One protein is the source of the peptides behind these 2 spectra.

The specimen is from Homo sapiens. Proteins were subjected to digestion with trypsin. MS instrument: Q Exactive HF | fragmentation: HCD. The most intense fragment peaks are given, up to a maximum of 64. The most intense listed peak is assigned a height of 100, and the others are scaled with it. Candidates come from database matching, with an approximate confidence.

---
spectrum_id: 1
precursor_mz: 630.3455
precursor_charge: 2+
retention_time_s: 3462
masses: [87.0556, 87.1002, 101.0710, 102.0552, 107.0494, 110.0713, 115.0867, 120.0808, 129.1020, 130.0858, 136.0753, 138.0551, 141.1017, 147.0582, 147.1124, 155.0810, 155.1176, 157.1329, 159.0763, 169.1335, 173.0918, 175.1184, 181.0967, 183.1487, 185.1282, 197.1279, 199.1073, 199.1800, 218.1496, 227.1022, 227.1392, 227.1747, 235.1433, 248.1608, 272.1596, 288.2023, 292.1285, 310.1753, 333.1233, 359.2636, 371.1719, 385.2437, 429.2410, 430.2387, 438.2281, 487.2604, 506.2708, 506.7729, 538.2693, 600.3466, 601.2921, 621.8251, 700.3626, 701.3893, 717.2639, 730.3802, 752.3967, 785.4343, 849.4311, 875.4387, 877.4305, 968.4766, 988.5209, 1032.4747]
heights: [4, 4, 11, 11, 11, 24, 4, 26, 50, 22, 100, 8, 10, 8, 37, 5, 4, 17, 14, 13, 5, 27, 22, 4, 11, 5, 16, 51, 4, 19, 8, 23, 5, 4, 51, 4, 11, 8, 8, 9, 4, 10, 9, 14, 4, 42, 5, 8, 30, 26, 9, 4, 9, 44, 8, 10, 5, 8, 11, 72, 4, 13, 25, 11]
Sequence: TGIIC[Propionamide]TIGPASR
Match confidence: very strong
What each peak is: 159.0763 -> b2 | 175.1184 -> y1 | 272.1596 -> b3 | 385.2437 -> b4 | 430.2387 -> y4 | 487.2604 -> y5 | 600.3466 -> y6 | 621.8251 -> precursor-17^2+ | 701.3893 -> y7 | 875.4387 -> y8 | 988.5209 -> y9

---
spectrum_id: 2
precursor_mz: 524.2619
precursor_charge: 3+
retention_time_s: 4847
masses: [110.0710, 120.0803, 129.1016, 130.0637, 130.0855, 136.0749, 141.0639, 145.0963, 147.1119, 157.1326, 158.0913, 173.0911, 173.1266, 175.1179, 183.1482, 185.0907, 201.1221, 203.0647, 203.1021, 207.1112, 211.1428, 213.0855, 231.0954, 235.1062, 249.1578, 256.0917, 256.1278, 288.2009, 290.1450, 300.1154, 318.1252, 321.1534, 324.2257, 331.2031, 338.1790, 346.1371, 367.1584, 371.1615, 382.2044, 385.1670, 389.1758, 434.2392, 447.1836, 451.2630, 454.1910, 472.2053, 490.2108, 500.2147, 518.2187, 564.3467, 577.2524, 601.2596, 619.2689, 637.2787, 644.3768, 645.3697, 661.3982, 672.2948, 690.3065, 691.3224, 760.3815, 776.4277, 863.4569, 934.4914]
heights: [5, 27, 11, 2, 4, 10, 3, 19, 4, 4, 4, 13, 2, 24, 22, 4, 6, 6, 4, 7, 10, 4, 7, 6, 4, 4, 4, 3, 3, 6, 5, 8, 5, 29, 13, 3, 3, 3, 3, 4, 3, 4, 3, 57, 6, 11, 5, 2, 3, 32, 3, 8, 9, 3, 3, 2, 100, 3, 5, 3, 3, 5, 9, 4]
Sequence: TATESFASDPILYR
Match confidence: very strong
What each peak is: 120.0803 -> Imm-F | 136.0749 -> Imm-Y | 145.0963 -> a2 | 158.0913 -> y1-17 | 173.0911 -> b2 | 175.1179 -> y1 | 183.1482 -> internal PI-28 | 185.0907 -> internal DP-28 | 203.0647 -> internal SD | 203.1021 -> internal TE-28 | 207.1112 -> internal SF-28 | 211.1428 -> internal PI | 213.0855 -> internal DP | 231.0954 -> internal TE | 235.1062 -> internal SF | 256.1278 -> b3-18 | 300.1154 -> internal SDP | 318.1252 -> internal TES | 321.1534 -> y2-17 | 324.2257 -> internal PIL | 331.2031 -> y5^2+ | 338.1790 -> y2 | 385.1670 -> b4-18 | 434.2392 -> y3-17 | 451.2630 -> y3 | 472.2053 -> b5-18 | 490.2108 -> b5 | 564.3467 -> y4 | 619.2689 -> b6-18 | 637.2787 -> b6 | 644.3768 -> y5-17 | 661.3982 -> y5 | 690.3065 -> b7-18 | 776.4277 -> y6 | 863.4569 -> y7 | 934.4914 -> y8

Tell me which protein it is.
Pyruvate kinase PKM (PKM, P14618).

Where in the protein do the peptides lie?
TGIICTIGPASR (45-56), TATESFASDPILYR (93-106).

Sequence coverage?
Residue count: 26 covered of 531 total (5%).